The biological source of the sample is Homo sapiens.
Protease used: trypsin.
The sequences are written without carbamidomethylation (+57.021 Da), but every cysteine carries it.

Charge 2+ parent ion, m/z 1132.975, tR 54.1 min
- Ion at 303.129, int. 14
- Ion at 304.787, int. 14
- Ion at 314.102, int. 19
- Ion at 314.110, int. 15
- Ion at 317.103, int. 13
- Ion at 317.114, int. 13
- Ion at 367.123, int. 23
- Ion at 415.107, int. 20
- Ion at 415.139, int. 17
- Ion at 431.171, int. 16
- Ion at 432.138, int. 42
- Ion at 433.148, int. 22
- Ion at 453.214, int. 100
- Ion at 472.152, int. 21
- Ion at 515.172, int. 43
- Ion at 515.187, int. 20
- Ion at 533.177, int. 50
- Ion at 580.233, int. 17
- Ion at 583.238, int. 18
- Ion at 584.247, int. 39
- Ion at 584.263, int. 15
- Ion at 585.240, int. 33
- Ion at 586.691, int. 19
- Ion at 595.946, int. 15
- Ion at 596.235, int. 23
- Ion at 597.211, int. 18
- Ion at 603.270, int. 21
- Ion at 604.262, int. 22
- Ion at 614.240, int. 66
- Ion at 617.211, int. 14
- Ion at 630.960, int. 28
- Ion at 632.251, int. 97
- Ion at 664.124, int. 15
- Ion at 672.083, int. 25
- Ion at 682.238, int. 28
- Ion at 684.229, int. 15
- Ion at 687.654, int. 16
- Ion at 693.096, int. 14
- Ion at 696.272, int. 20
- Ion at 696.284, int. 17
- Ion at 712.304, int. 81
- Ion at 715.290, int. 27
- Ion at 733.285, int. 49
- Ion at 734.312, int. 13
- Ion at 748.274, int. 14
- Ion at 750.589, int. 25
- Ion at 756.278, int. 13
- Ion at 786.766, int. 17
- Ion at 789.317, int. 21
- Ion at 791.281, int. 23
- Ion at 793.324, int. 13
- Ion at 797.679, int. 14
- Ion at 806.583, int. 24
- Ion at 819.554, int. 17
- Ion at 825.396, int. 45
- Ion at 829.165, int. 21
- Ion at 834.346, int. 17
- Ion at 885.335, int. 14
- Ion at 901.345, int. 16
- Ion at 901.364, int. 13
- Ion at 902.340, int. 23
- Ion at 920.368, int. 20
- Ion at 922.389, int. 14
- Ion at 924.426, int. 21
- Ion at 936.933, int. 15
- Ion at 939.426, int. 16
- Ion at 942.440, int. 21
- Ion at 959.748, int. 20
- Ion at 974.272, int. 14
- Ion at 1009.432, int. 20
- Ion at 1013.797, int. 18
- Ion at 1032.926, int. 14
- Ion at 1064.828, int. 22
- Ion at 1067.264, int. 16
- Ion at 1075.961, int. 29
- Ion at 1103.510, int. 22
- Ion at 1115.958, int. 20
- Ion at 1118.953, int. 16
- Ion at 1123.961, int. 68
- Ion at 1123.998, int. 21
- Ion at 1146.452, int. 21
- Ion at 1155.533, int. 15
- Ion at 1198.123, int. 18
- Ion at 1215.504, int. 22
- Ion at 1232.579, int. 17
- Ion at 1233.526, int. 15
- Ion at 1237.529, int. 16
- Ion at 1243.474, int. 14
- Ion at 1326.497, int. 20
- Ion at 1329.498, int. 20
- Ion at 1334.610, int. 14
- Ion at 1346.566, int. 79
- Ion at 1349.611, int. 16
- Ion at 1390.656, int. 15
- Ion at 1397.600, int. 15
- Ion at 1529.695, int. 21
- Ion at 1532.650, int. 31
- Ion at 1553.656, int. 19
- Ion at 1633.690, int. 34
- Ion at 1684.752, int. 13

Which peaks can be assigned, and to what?
453.214 is y3 +YDR | 584.247 is y4 +M | 712.304 is y5 +Q | 825.396 is y6 +I | 939.426 is y7 +N | 1346.566 is y10 +DEY | 1532.650 is y11 +W | 1633.690 is y12 +T | 1075.961 is y17²⁺ | 317.114 is b3 +NSD | 432.138 is b4 +D | 533.177 is b5 +T | 632.251 is b6 +V | 1326.497 is b11 | 1553.656 is b13 +NI | 415.107 is b4-NH3 | 515.172 is b5-H2O | 614.240 is b6-H2O | 715.290 is b7-H2O | 901.364 is b8-H2O | 902.340 is b8-NH3 | 1123.961 is precursor-H2O²⁺

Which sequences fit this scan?
NSDDTVTWDEYNIQMYDR
Chance of being right: 99%
Next best: none close